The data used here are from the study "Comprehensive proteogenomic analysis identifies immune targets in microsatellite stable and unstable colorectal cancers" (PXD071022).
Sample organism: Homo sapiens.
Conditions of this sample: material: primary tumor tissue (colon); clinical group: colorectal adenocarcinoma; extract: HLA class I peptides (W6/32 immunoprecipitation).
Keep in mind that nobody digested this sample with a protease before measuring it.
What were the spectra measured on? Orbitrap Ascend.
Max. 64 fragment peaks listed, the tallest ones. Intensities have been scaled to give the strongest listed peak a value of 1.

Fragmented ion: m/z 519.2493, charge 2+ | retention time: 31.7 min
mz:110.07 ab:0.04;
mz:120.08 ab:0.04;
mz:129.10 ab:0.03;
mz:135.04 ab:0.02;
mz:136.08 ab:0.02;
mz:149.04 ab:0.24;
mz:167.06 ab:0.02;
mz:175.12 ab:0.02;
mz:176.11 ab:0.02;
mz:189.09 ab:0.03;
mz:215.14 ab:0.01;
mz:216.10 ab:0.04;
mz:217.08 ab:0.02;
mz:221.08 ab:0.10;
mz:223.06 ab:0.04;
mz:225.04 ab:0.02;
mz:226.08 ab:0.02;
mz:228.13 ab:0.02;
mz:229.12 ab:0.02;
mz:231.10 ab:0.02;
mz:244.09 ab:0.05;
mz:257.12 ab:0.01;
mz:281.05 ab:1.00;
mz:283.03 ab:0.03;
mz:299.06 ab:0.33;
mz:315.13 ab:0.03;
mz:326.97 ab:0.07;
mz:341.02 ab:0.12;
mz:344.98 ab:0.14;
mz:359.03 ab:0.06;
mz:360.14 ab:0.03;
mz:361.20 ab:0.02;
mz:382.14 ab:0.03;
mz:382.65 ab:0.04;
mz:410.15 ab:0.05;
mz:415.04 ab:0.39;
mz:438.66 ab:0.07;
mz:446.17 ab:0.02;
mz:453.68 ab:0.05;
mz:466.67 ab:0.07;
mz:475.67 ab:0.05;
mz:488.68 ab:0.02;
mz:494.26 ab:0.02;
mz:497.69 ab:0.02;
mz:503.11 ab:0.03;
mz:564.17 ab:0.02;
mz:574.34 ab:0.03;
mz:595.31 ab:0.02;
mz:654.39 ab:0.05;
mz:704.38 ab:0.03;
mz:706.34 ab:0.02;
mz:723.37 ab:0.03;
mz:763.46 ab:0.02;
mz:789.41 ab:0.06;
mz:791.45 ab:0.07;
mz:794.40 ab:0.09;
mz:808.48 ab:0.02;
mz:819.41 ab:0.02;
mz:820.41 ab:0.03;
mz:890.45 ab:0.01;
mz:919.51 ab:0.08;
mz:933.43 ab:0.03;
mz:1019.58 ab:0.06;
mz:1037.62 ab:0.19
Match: NEAQTAKEF
Match confidence: high
Modifications: none; Chemical formula: C44H68N12O17; Theoretical neutral mass: 1036.4825 Da; Cleavages seen: 4 of 8; Protein: F-actin-capping protein subunit alpha-1 (CAPZA1, P52907); Species: Homo sapiens
Fragment annotation:
mz:110.07 ab:0.04 <?>;
mz:120.08 ab:0.04 <F immonium>;
mz:129.10 ab:0.03 <?>;
mz:135.04 ab:0.02 <?>;
mz:136.08 ab:0.02 <?>;
mz:149.04 ab:0.24 <?>;
mz:167.06 ab:0.02 <?>;
mz:175.12 ab:0.02 <?>;
mz:176.11 ab:0.02 <?>;
mz:189.09 ab:0.03 <?>;
mz:215.14 ab:0.01 <?>;
mz:216.10 ab:0.04 <a2>;
mz:217.08 ab:0.02 <?>;
mz:221.08 ab:0.10 <?>;
mz:223.06 ab:0.04 <?>;
mz:225.04 ab:0.02 <?>;
mz:226.08 ab:0.02 <b2-H2O>;
mz:228.13 ab:0.02 <?>;
mz:229.12 ab:0.02 <?>;
mz:231.10 ab:0.02 <?>;
mz:244.09 ab:0.05 <b2>;
mz:257.12 ab:0.01 <?>;
mz:281.05 ab:1.00 <?>;
mz:283.03 ab:0.03 <?>;
mz:299.06 ab:0.33 <?>;
mz:315.13 ab:0.03 <b3>;
mz:326.97 ab:0.07 <?>;
mz:341.02 ab:0.12 <?>;
mz:344.98 ab:0.14 <?>;
mz:359.03 ab:0.06 <?>;
mz:360.14 ab:0.03 <?>;
mz:361.20 ab:0.02 <?>;
mz:382.14 ab:0.03 <?>;
mz:382.65 ab:0.04 <?>;
mz:410.15 ab:0.05 <?>;
mz:415.04 ab:0.39 <?>;
mz:438.66 ab:0.07 <?>;
mz:446.17 ab:0.02 <?>;
mz:453.68 ab:0.05 <?>;
mz:466.67 ab:0.07 <?>;
mz:475.67 ab:0.05 <?>;
mz:488.68 ab:0.02 <?>;
mz:494.26 ab:0.02 <y4>;
mz:497.69 ab:0.02 <?>;
mz:503.11 ab:0.03 <?>;
mz:564.17 ab:0.02 <?>;
mz:574.34 ab:0.03 <?>;
mz:595.31 ab:0.02 <y5>;
mz:654.39 ab:0.05 <?>;
mz:704.38 ab:0.03 <?>;
mz:706.34 ab:0.02 <y6-NH3>;
mz:723.37 ab:0.03 <y6>;
mz:763.46 ab:0.02 <?>;
mz:789.41 ab:0.06 <?>;
mz:791.45 ab:0.07 <?>;
mz:794.40 ab:0.09 <y7>;
mz:808.48 ab:0.02 <?>;
mz:819.41 ab:0.02 <?>;
mz:820.41 ab:0.03 <?>;
mz:890.45 ab:0.01 <?>;
mz:919.51 ab:0.08 <?>;
mz:933.43 ab:0.03 <?>;
mz:1019.58 ab:0.06 <?>;
mz:1037.62 ab:0.19 <?>